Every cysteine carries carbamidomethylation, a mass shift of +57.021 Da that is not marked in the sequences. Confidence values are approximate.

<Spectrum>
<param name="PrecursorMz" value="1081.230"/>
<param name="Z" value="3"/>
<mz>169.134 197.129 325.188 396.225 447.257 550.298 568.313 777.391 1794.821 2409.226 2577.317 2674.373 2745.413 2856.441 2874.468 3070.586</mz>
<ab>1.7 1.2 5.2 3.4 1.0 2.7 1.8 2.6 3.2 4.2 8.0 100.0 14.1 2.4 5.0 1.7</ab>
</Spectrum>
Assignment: TAPVQAPPAPVTVTETPEPAMPSGVYRPPGAR
Probability correct: 0.60
Could also be: none found
Neutral mass: 3240.668 Da
Fragment annotation:
ion	m/z
y23	2409.23
y25	2577.32
y26	2674.37
b6	568.31
b27	2745.41
y28-NH3	2856.44
b6-H2O	550.30
PV-CO internal	169.13
PV internal	197.13
PVQ internal	325.19
APVQ internal	396.23

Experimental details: Species: Mus musculus. Recorded for this sample: material: RNA pull-down eluate from differentiated neuronal cell lysate; extract: desthiobiotinylated RNA affinity purification. The sample was digested using trypsin. MS instrument: Q Exactive HF. Multiply charged fragments may be listed at their singly charged m/z, since the data were charge-deconvoluted.